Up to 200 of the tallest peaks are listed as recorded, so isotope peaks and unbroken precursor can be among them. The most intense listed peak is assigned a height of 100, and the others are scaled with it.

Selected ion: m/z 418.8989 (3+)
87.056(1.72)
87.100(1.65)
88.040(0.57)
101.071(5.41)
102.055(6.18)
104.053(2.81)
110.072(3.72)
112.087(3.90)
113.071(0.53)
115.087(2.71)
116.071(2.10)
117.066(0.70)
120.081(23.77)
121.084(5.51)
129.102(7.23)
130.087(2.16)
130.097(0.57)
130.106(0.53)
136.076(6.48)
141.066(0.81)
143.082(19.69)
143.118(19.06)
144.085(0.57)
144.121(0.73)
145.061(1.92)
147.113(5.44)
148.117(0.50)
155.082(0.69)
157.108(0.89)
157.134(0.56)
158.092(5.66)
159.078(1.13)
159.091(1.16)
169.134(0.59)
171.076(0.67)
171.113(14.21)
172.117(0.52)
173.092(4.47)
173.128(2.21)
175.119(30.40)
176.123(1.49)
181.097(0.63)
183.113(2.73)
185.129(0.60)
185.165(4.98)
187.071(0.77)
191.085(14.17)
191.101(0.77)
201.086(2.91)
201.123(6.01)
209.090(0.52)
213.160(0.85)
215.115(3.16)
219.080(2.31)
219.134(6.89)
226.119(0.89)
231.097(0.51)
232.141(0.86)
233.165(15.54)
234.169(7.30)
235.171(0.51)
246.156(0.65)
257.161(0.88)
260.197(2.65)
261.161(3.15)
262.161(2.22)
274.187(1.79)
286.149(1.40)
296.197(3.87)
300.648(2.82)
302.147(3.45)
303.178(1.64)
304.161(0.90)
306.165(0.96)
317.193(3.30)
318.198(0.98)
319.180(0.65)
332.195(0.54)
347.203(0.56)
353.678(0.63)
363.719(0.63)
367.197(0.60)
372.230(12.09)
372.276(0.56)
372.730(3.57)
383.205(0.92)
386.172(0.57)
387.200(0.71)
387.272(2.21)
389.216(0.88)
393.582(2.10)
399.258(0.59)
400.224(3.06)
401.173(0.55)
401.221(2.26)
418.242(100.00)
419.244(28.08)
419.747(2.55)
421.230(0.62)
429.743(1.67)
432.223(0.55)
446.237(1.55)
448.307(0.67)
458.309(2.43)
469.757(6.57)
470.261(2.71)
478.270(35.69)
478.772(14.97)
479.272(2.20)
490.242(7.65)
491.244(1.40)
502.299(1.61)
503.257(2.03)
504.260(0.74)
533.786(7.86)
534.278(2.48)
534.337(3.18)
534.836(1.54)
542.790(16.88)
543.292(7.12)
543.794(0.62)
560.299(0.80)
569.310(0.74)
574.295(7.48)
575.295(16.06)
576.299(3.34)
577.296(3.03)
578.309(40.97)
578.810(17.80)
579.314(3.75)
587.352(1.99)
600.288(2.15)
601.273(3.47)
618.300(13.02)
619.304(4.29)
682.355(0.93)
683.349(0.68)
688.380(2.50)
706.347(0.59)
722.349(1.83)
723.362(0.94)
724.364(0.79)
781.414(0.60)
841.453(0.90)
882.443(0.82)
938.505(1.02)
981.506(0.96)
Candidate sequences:
#1 VAEPDREALVR (prob. 99%)
Mods: none
Backbone bonds with an ion: 10 of 10
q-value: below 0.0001
Protein: Formate--tetrahydrofolate ligase (fhs, Q1DFW5)
Position in protein: 334-344
Organism: Myxococcus xanthus
Measured neutral mass: 1253.675 Da
Matched peaks:
88.040 → imm D
102.055 → imm E
112.087 → imm R-NH3
143.118 → a2
144.121 → a2+i
157.108 → y1-H2O
157.134 → int(AL-CO)
158.092 → y1-NH3
171.113 → b2
172.117 → b2+i
173.092 → int(AE-CO)
175.119 → y1
176.123 → y1+i
185.129 → int(AL)
185.165 → int(LV-CO)
201.086 → int(AE)
213.160 → int(LV)
257.161 → y2-NH3
274.187 → y2
286.149 → int(RE)
319.180 → y8^3
363.719 → y6-NH3^2
372.230 → y6^2
372.730 → y6^2+i
387.272 → y3
421.230 → y7-NH3^2
429.743 → y7^2
458.309 → y4
469.757 → y8-NH3^2
470.261 → y8-NH3^2+i
478.270 → y8^2
478.772 → y8^2+i
479.272 → y8^2+2i
533.786 → y9-H2O^2
534.278 → y9-NH3^2
542.790 → y9^2
543.292 → y9^2+i
543.794 → y9^2+2i
569.310 → y10-H2O^2
578.309 → y10^2
578.810 → y10^2+i
579.314 → y10^2+2i
587.352 → y5
682.355 → int(PDREAL)
841.453 → y7-NH3
938.505 → y8-NH3
981.506 → b9

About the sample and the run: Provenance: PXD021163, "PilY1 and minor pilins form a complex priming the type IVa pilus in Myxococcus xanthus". Species of origin: Myxococcus xanthus DK 1622. Recorded for this sample: strain: DK1622 derivative. Digestion protease: trypsin. Run on Q Exactive.